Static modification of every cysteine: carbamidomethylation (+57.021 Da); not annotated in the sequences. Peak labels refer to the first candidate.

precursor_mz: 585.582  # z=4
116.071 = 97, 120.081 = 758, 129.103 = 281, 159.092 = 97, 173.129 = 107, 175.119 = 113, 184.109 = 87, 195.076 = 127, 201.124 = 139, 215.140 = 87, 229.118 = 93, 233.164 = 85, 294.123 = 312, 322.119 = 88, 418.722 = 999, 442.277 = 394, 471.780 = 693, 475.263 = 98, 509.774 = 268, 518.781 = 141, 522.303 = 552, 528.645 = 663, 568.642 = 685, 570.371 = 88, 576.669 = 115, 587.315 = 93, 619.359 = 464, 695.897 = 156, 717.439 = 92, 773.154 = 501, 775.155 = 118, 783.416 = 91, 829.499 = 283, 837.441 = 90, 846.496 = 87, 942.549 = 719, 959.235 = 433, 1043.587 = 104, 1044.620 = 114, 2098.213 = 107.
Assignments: 175.119 is y1 +R, 442.277 is y4 +GLP, 570.371 is y5 +K, 717.439 is y6 +F, 942.549 is y9 +PGA, 471.780 is y9^2, 522.303 is y10^2 +T, 695.897 is y13^2 +SFI, 201.124 is b2 +LS, 418.722 is b7^2, 475.263 is b8^2 +L, 518.781 is b9^2 +S, 509.774 is b9-H2O^2, 173.129 is a2, 215.140 is internal IT, 229.118 is internal N(deam)L, 120.081 is imm. F
Putative peptide: LSLRHNN(deam)LSFITPGAFKGLPR 55%; or LSLRHN(deam)NLSFITPGAFKGLPR 45%
Measured neutral mass: 2338.299 Da

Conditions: The origin of the sample is Homo sapiens. Digest: trypsin. Fragmentation by HCD.